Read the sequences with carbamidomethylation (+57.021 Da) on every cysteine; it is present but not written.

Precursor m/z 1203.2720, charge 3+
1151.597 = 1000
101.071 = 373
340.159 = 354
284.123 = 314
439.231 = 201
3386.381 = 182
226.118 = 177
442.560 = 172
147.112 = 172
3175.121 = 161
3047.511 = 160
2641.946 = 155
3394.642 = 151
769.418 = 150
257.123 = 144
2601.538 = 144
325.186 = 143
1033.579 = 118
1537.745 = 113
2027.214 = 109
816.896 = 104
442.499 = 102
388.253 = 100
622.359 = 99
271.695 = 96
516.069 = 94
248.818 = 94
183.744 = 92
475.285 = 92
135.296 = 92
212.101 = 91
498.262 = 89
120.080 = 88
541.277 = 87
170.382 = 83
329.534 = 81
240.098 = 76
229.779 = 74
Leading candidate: NPQVTITSNFGSSGALQQQIEQGAPADVFFSAGIK (prob. 0.90)
Chemical formula: C159H247N43O53 | Calculated mass: 3606.7954 Da | Precursor mass error: -0.4 ppm | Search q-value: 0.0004 | Source protein: Molybdate ABC transporter, periplasmic molybdate-binding protein (HMPREF9195_00632, A0AA87TFT7) | Order not shown by the fragments: N1-P2, T5-A24, P25-V28, A32-I34
Fragment assignments: 147.112 = y1, 388.253 = y4, 475.285 = y5, 622.359 = y6, 769.418 = y7, 1151.597 = y11, 212.101 = b2, 340.159 = b3, 439.231 = b4, 226.118 = int. GAP, 257.123 = int. QGA, 284.123 = int. PAD, 325.186 = int. PQV, 498.262 = int. LQQQ, 101.071 = imm(Q), 120.080 = imm(F)

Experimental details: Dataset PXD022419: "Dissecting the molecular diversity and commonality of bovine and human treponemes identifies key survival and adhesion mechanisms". Conditions of this sample: material: cell pellet. Proteins were subjected to digestion with trypsin. The data come from Q Exactive.